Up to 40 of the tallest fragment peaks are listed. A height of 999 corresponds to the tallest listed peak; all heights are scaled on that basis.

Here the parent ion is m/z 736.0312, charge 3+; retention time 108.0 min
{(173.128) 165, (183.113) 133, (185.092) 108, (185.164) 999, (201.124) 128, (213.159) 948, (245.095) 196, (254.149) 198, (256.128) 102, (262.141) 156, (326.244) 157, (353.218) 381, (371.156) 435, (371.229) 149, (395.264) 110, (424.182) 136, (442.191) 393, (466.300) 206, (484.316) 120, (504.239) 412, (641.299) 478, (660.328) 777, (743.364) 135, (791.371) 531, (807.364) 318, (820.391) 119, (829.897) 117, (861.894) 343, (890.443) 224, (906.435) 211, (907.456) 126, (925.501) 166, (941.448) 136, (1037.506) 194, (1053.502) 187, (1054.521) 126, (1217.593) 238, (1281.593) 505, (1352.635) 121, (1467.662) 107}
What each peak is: 173.128 int IS-CO, 183.113 int IS-H2O, 185.092 int PS, 185.164 a2, 201.124 int IS, 213.159 b2, 245.095 int PM(ox), 256.128 int SAP, 262.141 y2, 326.244 b3, 371.156 int PSAD, 395.264 b4-H2O, 442.191 int PSADA, 466.300 b5-H2O, 484.316 b5, 504.239 y4, 641.299 y11^2, 660.328 y6, 791.371 y7, 829.897 y16-CH4SO^2, 861.894 y16^2, 890.443 y8, 925.501 b10, 1037.506 y9, 1217.593 y11-CH4SO, 1281.593 y11, 1352.635 y12, 1467.662 y13
Best match: VIISAPSADAPM(ox)FVMGVNQDK (prob. 75%); VIISAPSADAPMFVM(ox)GVNQDK (prob. 25%)
Observed mass: 2205.072 Da

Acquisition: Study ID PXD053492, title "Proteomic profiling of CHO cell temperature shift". The sample derives from Cricetulus griseus. Conditions of this sample: strain: CHO-K1 (monoclonal antibody producing); material: cells; medium: SFM-II; treatment: temperature shift to 31 °C. Proteins were digested with trypsin. Mass spectrometer: Orbitrap Eclipse. Fragmentation method: HCD.